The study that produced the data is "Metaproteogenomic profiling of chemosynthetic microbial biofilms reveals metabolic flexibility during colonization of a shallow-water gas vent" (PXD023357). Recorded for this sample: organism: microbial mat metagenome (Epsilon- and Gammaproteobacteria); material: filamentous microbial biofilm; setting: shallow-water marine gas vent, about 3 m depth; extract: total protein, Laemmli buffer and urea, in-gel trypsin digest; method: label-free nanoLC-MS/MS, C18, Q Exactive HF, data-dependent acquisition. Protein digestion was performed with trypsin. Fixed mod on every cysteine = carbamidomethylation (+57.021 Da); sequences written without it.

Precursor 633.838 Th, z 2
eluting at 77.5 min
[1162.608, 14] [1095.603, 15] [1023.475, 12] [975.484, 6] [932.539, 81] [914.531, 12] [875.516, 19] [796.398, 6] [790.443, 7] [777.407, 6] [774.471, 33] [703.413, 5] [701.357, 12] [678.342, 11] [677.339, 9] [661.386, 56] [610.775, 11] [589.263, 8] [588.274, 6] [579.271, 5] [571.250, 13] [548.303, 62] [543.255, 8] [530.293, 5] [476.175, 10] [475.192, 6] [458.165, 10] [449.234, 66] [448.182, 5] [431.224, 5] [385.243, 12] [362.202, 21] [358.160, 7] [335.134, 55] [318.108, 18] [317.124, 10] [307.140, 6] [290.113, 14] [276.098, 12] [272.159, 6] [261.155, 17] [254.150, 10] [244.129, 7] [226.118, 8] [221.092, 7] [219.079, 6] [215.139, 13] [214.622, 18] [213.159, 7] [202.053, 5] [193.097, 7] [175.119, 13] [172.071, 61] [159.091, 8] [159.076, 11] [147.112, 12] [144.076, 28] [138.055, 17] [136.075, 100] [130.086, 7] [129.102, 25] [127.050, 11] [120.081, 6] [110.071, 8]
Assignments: {"y1 +K": 147.112, "y2 +N": 261.155, "y3 +T": 362.202, "y4 +S": 449.234, "y5 +V": 548.303, "y6 +I": 661.386, "y7 +L": 774.471, "y8 +T": 875.516, "y9 +G": 932.539, "y10 +Y": 1095.603, "b2 +NG": 172.071, "b3 +Y": 335.134, "y1-H2O": 129.102, "y1-NH3": 130.086, "y2-NH3": 244.129, "y4-H2O": 431.224, "y5-H2O": 530.293, "y9-H2O": 914.531, "b3-H2O": 317.124, "b3-NH3": 318.108, "b5-H2O": 475.192, "b5-NH3": 476.175, "b6-H2O": 588.274, "b6-NH3": 589.263, "b7-H2O": 701.357, "a2": 144.076, "a3": 307.140, "int(GT)": 159.076, "int(GY-CO)": 193.097, "int(IV)": 213.159, "int(TL)": 215.139, "int(GY)": 221.092, "int(GTL-H2O)": 254.150, "int(GTL)": 272.159, "int(GTLI)": 385.243, "Y immonium": 136.075}
Candidate peptides:
- NGYGTLIVSTNK | confident, 99%
Mods: none
Elemental formula: C55H91N15O19
Theoretical neutral mass: 1265.6616 Da
Matched intensity: 76%
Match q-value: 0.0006
Precursor neutral mass: 1265.661 Da
Residues the ladder does not order: N1-G2